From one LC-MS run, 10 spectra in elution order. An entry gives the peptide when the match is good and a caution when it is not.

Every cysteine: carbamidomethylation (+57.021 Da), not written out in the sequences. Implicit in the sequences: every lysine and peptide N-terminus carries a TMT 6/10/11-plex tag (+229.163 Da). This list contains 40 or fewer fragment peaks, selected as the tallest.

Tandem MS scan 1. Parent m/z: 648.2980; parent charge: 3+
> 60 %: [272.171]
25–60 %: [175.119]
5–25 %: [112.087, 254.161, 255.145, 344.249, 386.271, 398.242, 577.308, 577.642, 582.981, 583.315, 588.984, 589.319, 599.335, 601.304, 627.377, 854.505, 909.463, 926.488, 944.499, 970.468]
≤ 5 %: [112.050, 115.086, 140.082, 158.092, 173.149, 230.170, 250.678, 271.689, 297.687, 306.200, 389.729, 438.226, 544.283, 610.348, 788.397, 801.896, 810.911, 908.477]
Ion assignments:
175.119: y1 +R
544.283: y6
601.304: y7 +G
970.468: y11
386.271: b1 +R
271.689: b2 2+ +R
158.092: y1-NH3
306.200: b3-H3PO4 2+
438.226: b5-H3PO4 2+
112.087: immonium R-NH3
230.170: whole tag
Top candidate: RRS(+79.97)PS(+79.97)PGSQGPAGSGR (fairly confident)
Monoisotopic mass: 1941.8774 Da
Error: -2.7 ppm
Bond coverage: 6 of 15
Source protein: Isoform 4 of RNA polymerase II subunit A C-terminal domain phosphatase (CTDP1, Q9Y5B0-4)
Residues whose order the peaks leave open: S3-S5, P6-Q9, P11-G15

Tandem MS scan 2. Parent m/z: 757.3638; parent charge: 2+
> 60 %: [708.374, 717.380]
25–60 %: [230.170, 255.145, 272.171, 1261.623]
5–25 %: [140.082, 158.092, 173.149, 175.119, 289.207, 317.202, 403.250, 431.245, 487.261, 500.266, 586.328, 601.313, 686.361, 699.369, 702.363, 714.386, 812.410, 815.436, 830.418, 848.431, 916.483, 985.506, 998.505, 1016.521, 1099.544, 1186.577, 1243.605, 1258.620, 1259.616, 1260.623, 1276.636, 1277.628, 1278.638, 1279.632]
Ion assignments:
175.119: y1 +R
272.171: y2 +P
487.261: y4 +SQ
586.328: y5 +V
714.386: y6 +Q
815.436: y7 +T
916.483: y8 +T
317.202: b1 +S
431.245: b2 +N
158.092: y1-NH3
255.145: y2-NH3
985.506: y9-H3PO4
1099.544: y10-H3PO4
500.266: b3-H3PO4
601.313: b4-H3PO4
702.363: b5-H3PO4
830.418: b6-H3PO4
1016.521: b8-H3PO4
289.207: a1
403.250: a2
708.374: parent-H3PO4 2+
230.170: whole tag
Top candidate: SNS(+79.97)TTQVSQPR (confident)
Monoisotopic mass: 1512.7136 Da
Error: -0.4 ppm
Bond coverage: 9 of 10
Source protein: Centrosomal protein of 131 kDa (CEP131, Q9UPN4)
Residues whose order the peaks leave open: S8-Q9

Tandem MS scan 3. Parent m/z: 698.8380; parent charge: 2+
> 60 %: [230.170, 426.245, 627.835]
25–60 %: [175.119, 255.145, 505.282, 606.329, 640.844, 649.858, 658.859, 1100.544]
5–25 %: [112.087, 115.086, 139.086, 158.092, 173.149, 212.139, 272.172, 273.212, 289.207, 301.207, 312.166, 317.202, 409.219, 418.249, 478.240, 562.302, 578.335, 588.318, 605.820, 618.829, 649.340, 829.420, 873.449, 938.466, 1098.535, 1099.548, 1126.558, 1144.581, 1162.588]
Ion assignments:
175.119: y1 +R
272.172: y2 +P
426.245: y4 +PG
317.202: b1 +S
418.249: b2 +T
505.282: b3 +S
606.329: b4 +T
158.092: y1-NH3
255.145: y2-NH3
312.166: y3-NH3
409.219: y4-NH3
588.318: b4-H2O
873.449: b7-H3PO4
289.207: a1
578.335: a4
112.087: immonium R-NH3
230.170: whole tag
Top candidate: STSTPTS(+79.97)PGPR (fairly confident); or STSTPT(+79.97)SPGPR (doubtful)
Monoisotopic mass: 1395.6598 Da
Error: +1.2 ppm
Bond coverage: 7 of 10
Source protein: Ataxin-2-like protein (ATXN2L, Q8WWM7)
Residues whose order the peaks leave open: P5-S7, P8-G9

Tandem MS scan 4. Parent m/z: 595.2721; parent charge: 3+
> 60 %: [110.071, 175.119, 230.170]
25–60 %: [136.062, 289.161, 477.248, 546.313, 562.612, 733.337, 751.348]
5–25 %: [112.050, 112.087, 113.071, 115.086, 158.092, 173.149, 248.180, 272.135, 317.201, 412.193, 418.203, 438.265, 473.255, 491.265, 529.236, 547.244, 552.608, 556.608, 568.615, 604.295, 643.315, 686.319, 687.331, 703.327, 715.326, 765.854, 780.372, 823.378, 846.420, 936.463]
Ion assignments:
175.119: y1 +R
289.161: y2 +N
418.203: y3 +E
547.244: y4 +E
477.248: y7 2+ +LHR
317.201: b1 +S
158.092: y1-NH3
272.135: y2-NH3
529.236: y4-H2O
686.319: y5-NH3
823.378: y6-NH3
412.193: y6-NH3 2+
936.463: y7-NH3
473.255: b3-H3PO4
604.295: b4-H3PO4
733.337: b5-H3PO4
846.420: b6-H3PO4
562.612: parent-H3PO4 3+
110.071: immonium H
112.087: immonium R-NH3
230.170: whole tag
Top candidate: SSS(+79.97)MELHREENR (tentative); or SS(+79.97)SMELHREENR (tentative)
Source protein: DENN domain-containing protein 4C (DENND4C, Q5VZ89)

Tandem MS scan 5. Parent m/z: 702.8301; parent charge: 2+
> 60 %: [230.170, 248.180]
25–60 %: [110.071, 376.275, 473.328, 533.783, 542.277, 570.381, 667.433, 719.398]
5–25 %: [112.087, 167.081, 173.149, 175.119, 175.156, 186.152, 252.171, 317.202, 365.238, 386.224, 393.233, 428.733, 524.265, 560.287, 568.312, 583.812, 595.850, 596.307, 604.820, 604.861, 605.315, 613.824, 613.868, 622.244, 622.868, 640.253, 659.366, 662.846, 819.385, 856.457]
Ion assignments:
376.275: y1 +K
473.328: y2 +P
570.381: y3 +P
667.433: y4 +P
317.202: b1 +S
386.224: b2-H3PO4
640.253: b4-H3PO4
230.170: whole tag
Top candidate: SS(+79.97)SS(+79.97)PPPK (leaning); or SSS(+79.97)S(+79.97)PPPK (doubtful); or SS(+79.97)S(+79.97)SPPPK (doubtful)
Source protein: Serine/arginine repetitive matrix protein 2 (SRRM2, Q9UQ35)

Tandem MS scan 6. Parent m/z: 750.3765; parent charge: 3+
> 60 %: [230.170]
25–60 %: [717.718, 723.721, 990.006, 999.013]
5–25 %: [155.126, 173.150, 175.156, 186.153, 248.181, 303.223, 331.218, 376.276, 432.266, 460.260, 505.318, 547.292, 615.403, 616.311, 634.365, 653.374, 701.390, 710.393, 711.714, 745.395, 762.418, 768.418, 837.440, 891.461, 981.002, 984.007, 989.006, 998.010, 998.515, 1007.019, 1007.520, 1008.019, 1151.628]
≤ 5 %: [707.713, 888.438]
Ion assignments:
376.276: y1 +K
505.318: y2 +E
634.365: y3 +E
762.418: y4 +Q
891.461: y5 +E
653.374: y7 2+ +GK
768.418: y9 2+ +TE
331.218: b1 +T
460.260: b2 +E
547.292: b3 +S
745.395: y4-NH3
616.311: b4-H3PO4
888.438: b12-H3PO4 2+
303.223: a1
432.266: a2
717.718: parent-H3PO4 3+
230.170: whole tag
Top candidate: TESS(+79.97)TEGKEQEEK (fairly confident)
Monoisotopic mass: 2248.1080 Da
Error: -0.2 ppm
Bond coverage: 10 of 12
Source protein: Matrin-3 (MATR3, P43243)
Residues whose order the peaks leave open: T5-E6, G7-K8

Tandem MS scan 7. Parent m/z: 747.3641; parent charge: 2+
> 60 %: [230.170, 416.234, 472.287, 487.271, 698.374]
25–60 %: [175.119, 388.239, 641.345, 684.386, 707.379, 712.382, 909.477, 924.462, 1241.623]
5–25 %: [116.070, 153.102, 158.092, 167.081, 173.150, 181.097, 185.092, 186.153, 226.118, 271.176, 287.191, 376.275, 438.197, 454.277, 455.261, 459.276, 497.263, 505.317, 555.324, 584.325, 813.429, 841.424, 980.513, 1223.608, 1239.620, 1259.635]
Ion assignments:
175.119: y1 +R
472.287: y4 +PSL
287.191: b1 +G
416.234: b2 +E
487.271: b3 +A
584.325: b4 +P
641.345: b5 +G
712.382: b6 +A
841.424: b7 +E
158.092: y1-NH3
271.176: y2-NH3
454.277: y4-H2O
455.261: y4-NH3
555.324: y5-H3PO4
909.477: y9-H3PO4
980.513: y10-H3PO4
924.462: b8-H3PO4
388.239: a2
459.276: a3
684.386: a6
813.429: a7
698.374: parent-H3PO4 2+
167.081: internal PS-H2O
185.092: internal PS
226.118: internal APG
230.170: whole tag
Top candidate: GEAPGAET(+79.97)PSLR (confident)
Monoisotopic mass: 1492.7126 Da
Error: +0.7 ppm
Bond coverage: 9 of 11
Source protein: Transmembrane and ubiquitin-like domain-containing protein 1 (TMUB1, Q9BVT8)
Residues whose order the peaks leave open: P9-L11

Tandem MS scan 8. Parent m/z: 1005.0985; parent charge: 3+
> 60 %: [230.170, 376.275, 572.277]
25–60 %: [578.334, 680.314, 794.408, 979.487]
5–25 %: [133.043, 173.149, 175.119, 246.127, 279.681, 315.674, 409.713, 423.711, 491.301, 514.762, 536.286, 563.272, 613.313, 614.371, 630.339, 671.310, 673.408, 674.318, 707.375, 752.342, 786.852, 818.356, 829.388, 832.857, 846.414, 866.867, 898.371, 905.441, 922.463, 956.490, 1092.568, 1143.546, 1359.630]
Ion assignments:
376.275: y1 +K
491.301: y2 +D
578.334: y3 +S
707.375: y4 +E
794.408: y5 +S
922.463: y6 +Q
979.487: y7 +G
1092.568: y8 +L
630.339: b3 +ERD
315.674: b3 2+
846.414: b5 +SE
423.711: b5 2+
905.441: y6-NH3
613.313: b3-NH3
829.388: b5-NH3
514.762: b7-H3PO4 2+
1143.546: b8-H3PO4
572.277: b8-H3PO4 2+
1359.630: b10-H3PO4
680.314: b10-H3PO4 2+
752.342: b12-H3PO4 2+
133.043: immonium C(cam)
230.170: whole tag
Top candidate: ERDSELS(+79.97)DTDSGCCLGQSESDK (confident)
Monoisotopic mass: 3012.2731 Da
Error: +0.2 ppm
Bond coverage: 10 of 21
Source protein: E3 ubiquitin-protein ligase UHRF1 (UHRF1, Q96T88)
Residues whose order the peaks leave open: E1-D3, S4-E5, L6-C14

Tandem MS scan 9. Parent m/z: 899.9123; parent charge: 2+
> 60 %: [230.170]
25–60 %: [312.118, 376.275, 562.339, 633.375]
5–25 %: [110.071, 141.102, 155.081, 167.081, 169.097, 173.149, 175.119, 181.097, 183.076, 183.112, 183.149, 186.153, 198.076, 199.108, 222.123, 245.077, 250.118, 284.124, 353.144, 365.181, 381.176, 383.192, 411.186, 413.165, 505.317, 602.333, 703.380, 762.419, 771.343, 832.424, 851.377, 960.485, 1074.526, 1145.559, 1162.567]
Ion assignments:
175.119: y1 +R
703.380: b5
832.424: b6 +E
1074.526: b9 +ANG
230.170: whole tag
Top candidate: SIGSEEANGGT(+79.97)PQSR (tentative); or SIGSEEANGGTPQS(+79.97)R (tentative)
Source protein: Leucine-rich repeat-containing protein 66 (LRRC66, Q68CR7)

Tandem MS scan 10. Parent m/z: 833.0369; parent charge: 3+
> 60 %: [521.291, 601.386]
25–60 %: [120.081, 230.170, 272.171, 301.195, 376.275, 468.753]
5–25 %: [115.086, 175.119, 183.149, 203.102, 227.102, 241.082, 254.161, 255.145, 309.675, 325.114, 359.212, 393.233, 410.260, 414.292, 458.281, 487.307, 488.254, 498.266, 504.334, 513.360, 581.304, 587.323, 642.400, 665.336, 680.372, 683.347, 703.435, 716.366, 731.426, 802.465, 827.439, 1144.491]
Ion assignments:
175.119: y1 +R
272.171: y2 +P
498.266: y4 +PE
393.233: b1 +Y
521.291: b2 +Q
731.426: b4 +PL
802.465: b5 +A
254.161: y2-H2O
255.145: y2-NH3
581.304: y5-H3PO4
680.372: y6-H3PO4
827.439: y7-H3PO4
703.435: a4
120.081: immonium F
230.170: whole tag
Top candidate: YQPLAS(+79.97)TASDNDFVT(+79.97)PEPR (tentative); or YQPLAST(+79.97)ASDNDFVT(+79.97)PEPR (doubtful); or YQPLASTAS(+79.97)DNDFVT(+79.97)PEPR (doubtful)
Source protein: Condensin complex subunit 1 (NCAPD2, Q15021)

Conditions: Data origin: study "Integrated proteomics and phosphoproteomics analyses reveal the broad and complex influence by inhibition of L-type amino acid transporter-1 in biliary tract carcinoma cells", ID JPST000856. The sample material stems from Homo sapiens. Sample details: strain: HuCCT1; material: biliary tract cancer cells; extract: IMAC phosphopeptide enrichment. Proteolysis: trypsin. Mass spectrometer used: Q Exactive.